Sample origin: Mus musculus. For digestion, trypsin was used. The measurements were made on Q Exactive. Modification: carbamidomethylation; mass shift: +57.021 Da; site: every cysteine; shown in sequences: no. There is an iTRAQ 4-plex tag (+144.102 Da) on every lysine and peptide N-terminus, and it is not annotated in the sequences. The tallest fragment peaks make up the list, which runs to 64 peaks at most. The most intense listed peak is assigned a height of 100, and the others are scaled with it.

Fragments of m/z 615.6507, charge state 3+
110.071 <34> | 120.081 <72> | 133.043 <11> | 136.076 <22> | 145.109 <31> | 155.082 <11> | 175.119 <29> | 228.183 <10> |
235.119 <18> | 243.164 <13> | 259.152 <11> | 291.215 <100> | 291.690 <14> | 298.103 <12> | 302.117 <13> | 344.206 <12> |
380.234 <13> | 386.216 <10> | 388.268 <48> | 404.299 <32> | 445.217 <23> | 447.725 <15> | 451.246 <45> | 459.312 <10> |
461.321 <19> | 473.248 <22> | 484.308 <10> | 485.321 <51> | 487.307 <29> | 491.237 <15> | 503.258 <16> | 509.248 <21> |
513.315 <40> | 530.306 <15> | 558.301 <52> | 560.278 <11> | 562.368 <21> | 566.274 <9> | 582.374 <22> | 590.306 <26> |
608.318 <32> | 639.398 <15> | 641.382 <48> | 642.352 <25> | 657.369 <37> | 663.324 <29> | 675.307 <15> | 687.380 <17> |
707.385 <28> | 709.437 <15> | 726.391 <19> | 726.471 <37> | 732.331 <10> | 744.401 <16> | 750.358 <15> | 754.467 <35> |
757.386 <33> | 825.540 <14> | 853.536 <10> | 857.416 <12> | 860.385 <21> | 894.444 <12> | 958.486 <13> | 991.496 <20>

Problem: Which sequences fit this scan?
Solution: NYSVVFPHDEPLAGR
P(correct): 0.99

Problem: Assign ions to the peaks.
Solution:
120.081,imm(F)
513.315,y5
110.071,imm(H)
757.386,y7
608.318,b4
145.109,whole tag
175.119,y1
707.385,b5
590.306,b4-H2O
642.352,y6
136.076,imm(Y)
509.248,b3
991.496,y9
491.237,b3-H2O
447.725,y8²⁺
894.444,y8
259.152,b1

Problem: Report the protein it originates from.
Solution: Sarcosine dehydrogenase, mitochondrial (Sardh, Q99LB7), residues 468 to 482.

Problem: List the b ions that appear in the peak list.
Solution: b1, b3, b4 and b5.

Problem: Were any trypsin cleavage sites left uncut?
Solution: No missed cleavages.

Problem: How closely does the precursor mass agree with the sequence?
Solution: From the calculated m/z, 615.6519, an error of -2.0 ppm follows.